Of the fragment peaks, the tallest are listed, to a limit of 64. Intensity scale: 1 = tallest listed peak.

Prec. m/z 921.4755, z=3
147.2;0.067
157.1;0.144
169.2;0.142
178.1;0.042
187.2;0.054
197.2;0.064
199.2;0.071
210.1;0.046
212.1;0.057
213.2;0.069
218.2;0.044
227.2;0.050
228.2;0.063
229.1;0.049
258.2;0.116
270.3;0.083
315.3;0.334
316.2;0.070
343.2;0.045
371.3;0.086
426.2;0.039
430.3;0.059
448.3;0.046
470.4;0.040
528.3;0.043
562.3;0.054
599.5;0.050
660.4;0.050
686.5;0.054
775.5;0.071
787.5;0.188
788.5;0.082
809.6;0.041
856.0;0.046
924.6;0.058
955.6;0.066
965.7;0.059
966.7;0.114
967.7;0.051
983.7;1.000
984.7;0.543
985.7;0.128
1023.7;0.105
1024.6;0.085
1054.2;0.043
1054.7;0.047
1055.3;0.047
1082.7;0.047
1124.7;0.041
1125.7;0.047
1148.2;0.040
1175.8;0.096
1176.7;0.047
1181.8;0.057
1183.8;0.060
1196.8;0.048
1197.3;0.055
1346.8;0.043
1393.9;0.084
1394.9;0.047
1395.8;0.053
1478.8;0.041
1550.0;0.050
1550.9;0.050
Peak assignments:
* 258.2 = b3
* 270.3 = y2-H2O
* 371.3 = b4
* 470.4 = b5
* 599.5 = y5
* 686.5 = y6
* 787.5 = y7
* 788.5 = y7 M+1
* 965.7 = y9-H2O
* 966.7 = y9-NH3
* 967.7 = y9-NH3 M+1
* 983.7 = y9
* 984.7 = y9 M+1
* 1054.2 = y19++
* 1175.8 = b11
* 1176.7 = b11 M+1
* 1183.8 = y11
* 1196.8 = y22++
* 1393.9 = b13
* 1394.9 = b13 M+1
Leading candidate: GAEIVADTFRDFAVSTVPVTSSSHLR
Conf.: 99%
PTMs: none
Elemental formula: C121H192N34O40
Share of listed intensity explained: 50%
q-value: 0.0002
Observed mass: 2761.405 Da

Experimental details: Protein digestion was performed with trypsin. MS/MS fragmentation: HCD. Low-resolution MS/MS; allow 0.5 m/z on fragment masses.